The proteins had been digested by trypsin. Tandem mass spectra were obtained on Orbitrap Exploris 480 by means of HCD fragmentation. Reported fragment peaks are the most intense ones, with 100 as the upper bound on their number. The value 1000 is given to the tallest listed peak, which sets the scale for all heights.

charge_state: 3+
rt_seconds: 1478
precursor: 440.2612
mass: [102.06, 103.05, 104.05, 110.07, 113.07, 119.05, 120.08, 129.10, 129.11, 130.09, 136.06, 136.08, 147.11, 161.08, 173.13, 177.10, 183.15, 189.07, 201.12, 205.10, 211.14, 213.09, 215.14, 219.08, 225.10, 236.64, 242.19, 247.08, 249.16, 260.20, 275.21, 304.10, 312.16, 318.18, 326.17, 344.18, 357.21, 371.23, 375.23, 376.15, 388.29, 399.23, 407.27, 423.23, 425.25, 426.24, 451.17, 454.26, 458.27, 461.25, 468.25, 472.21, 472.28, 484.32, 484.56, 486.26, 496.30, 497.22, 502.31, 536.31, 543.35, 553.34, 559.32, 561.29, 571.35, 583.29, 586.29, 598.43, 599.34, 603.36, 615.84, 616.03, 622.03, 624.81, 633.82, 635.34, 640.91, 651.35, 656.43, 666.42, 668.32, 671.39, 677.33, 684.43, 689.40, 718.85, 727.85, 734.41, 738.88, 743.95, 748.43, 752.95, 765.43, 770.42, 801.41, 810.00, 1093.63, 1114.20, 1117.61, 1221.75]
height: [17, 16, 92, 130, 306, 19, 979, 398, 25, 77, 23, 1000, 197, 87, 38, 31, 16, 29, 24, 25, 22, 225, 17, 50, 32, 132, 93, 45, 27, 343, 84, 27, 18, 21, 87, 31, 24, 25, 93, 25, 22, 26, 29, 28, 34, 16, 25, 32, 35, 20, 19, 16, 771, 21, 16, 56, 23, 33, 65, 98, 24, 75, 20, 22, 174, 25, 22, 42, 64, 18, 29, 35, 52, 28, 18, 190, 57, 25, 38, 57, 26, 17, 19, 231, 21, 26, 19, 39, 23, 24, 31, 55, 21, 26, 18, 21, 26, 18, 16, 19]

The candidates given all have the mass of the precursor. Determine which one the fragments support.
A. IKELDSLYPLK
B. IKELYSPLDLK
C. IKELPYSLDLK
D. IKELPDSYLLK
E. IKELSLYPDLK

E, sequence IKELSLYPDLK.

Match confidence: firm
Peak assignments: y1 147.11, y2 260.20, y3 375.23, y4 472.28, y4++ 236.64, y5 635.34, y5++ 318.18, y6 748.43, b2 242.19, b3 371.23, b4 484.32, b5 571.35, b6 684.43, y1-H2O 129.10, y1-NH3 130.09, y3-H2O 357.21, b5-H2O 553.34, b6-H2O 666.42, a5 543.35, internal LS-CO 173.13, internal LS 201.12, internal PD 213.09, internal PDL 326.17, internal YPD 376.15, internal KELS 458.27, imm. E 102.06, imm. Y 136.08